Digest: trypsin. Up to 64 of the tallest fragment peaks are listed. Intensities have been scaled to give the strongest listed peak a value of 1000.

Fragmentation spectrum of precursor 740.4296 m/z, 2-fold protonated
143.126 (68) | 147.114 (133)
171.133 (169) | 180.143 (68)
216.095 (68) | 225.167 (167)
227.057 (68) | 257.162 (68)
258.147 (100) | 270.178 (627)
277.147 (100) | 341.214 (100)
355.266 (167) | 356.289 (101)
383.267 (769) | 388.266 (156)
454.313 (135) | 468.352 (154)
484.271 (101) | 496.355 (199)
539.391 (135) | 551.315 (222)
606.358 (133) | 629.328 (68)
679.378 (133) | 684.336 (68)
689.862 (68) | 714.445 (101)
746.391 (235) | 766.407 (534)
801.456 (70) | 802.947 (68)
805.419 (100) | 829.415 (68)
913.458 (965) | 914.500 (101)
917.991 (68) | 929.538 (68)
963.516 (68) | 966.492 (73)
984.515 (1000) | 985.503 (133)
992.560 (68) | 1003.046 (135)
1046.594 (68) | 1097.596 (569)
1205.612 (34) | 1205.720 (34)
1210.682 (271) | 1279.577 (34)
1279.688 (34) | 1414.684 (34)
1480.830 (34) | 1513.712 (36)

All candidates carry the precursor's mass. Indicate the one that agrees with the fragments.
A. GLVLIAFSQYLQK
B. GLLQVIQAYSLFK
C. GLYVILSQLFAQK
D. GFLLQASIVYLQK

Candidate A, GLVLIAFSQYLQK. Number of matched b and y ions: 12 for A, 1 for B, 2 for C and 3 for D.

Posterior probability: 99%
Explained peaks:
mz,ion
984.515,y8
383.267,b4
270.178,b3
1097.596,y9
766.407,y6
1210.682,y10
551.315,y4
496.355,b5
468.352,a5
147.114,y1
679.378,y5
714.445,b7
258.147,y2-NH3
966.492,y8-H2O
257.162,y2-H2O
929.538,b9